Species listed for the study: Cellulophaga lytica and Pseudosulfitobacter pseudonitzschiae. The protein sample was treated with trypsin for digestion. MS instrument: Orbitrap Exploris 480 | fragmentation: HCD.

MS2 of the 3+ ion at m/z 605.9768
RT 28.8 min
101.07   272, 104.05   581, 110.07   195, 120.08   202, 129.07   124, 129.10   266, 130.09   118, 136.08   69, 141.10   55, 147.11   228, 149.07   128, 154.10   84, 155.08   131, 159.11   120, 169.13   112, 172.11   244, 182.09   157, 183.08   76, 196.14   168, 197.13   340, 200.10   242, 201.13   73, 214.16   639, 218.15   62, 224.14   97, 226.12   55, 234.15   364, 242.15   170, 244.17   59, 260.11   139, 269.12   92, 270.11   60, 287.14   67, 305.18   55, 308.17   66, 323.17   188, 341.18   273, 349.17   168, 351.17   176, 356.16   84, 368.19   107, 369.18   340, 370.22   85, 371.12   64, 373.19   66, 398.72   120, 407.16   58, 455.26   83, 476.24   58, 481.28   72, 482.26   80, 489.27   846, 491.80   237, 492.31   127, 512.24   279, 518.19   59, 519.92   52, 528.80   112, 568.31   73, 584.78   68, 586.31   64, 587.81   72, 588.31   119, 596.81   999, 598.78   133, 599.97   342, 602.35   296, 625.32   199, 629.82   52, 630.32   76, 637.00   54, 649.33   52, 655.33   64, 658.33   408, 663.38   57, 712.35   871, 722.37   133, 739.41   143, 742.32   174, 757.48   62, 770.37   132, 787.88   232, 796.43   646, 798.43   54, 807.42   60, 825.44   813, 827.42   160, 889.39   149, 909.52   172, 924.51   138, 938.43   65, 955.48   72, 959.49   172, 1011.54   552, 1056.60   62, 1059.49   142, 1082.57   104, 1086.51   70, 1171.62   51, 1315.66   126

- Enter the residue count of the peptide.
  Its length is 17 residues.

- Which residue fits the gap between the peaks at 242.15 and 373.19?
  A gap of 131.04 fits methionine (M), residue mass 131.04.

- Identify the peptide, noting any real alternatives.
  QIMQGSDFIGHLPSSAK (firm)

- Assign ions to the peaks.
  147.11 y1 +K; 218.15 y2 +A; 305.18 y3 +S; 489.27 y5 +PS; 602.35 y6 +L; 739.41 y7 +H; 796.43 y8 +G; 398.72 y8++; 909.52 y9 +I; 455.26 y9++; 528.80 y10++ +F; 1171.62 y11 +D; 586.31 y11++; 629.82 y12++ +S; 1315.66 y13 +G; 658.33 y13++; 722.37 y14++ +Q; 787.88 y15++ +M; 242.15 b2 +QI; 373.19 b3 +M; 129.10 y1-H2O; 130.09 y1-NH3; 201.13 y2-NH3; 649.33 y13-H2O++; 224.14 b2-H2O; 356.16 b3-NH3; 742.32 b7-H2O; 889.39 b8-H2O; 1059.49 b10-H2O; 598.78 b11-H2O++; 101.07 a1; 214.16 a2; 599.97 prec-H2O+++; 308.17 internal IGH; 407.16 internal GSDF; 104.05 imm. M; 110.07 imm. H; 120.08 imm. F; 630.32 y12++ iso1

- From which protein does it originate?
  Secreted dipeptidyl-peptidase IV family protein (Celly_0995, F0RE62, Cellulophaga lytica), residues 32 to 48.

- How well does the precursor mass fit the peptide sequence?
  Referenced to the computed m/z of 605.9734, the error is +5.5 ppm.

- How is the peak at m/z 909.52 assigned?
  m/z 909.52 is labelled y9, which refers to the last 9 residues (IGHLPSSAK), charge 1+.